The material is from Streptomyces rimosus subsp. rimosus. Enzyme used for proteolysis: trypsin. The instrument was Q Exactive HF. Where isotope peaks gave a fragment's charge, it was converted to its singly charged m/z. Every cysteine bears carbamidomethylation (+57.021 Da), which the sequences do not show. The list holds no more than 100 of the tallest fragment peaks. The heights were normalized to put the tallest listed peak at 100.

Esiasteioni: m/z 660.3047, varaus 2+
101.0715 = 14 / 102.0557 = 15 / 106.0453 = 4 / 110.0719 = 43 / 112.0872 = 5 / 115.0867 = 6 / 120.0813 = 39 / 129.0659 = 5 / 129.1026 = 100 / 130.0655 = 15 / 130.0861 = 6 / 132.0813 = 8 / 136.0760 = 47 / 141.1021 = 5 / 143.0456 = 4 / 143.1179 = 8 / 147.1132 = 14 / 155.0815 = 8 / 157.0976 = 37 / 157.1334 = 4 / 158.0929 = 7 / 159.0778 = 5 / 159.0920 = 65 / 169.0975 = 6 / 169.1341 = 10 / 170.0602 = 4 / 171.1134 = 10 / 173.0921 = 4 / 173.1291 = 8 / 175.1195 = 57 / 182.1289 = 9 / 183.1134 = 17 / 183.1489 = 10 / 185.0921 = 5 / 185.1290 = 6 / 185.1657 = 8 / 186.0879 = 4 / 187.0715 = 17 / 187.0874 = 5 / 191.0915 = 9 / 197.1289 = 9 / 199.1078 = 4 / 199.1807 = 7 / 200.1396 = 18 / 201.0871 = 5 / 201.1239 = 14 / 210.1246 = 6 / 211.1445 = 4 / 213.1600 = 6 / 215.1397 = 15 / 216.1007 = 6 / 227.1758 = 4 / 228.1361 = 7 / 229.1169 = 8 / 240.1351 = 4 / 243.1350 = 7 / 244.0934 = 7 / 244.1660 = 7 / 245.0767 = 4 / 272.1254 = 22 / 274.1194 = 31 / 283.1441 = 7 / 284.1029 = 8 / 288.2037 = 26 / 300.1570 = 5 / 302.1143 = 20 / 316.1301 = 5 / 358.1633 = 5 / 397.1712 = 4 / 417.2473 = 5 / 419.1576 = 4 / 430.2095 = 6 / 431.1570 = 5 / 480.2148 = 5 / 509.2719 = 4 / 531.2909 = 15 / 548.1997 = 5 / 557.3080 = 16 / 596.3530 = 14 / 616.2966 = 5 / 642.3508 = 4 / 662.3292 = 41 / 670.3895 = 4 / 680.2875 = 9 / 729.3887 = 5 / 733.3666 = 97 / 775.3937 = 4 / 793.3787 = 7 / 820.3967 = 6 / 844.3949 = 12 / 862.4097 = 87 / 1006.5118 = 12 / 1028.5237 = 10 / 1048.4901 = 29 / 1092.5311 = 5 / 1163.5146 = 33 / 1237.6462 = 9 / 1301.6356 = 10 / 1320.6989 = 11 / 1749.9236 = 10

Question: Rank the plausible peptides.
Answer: GVDWEAMNEIR
Certainty: firm, 99%

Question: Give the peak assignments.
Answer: 175.1195 [y1], 288.2037 [y2], 417.2473 [y3], 531.2909 [y4], 662.3292 [y5], 733.3666 [y6], 862.4097 [y7], 1048.4901 [y8], 1163.5146 [y9], 157.0976 [b2], 272.1254 [b3], 158.0929 [y1-NH3], 844.3949 [y7-H2O], 129.1026 [a2], 173.0921 [int EA-CO], 201.0871 [int EA], 215.1397 [int EI-CO], 243.1350 [int EI], 244.0934 [int NE], 274.1194 [int DW-CO], 302.1143 [int DW], 316.1301 [int WE], 431.1570 [int DWE], 102.0557 [imm(E)], 112.0872 [imm(R-NH3)], 159.0920 [imm(W)]

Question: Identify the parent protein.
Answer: Transcriptional regulator YqjI (yqjI2, A0ABY3ZBP9), residues 146 to 156.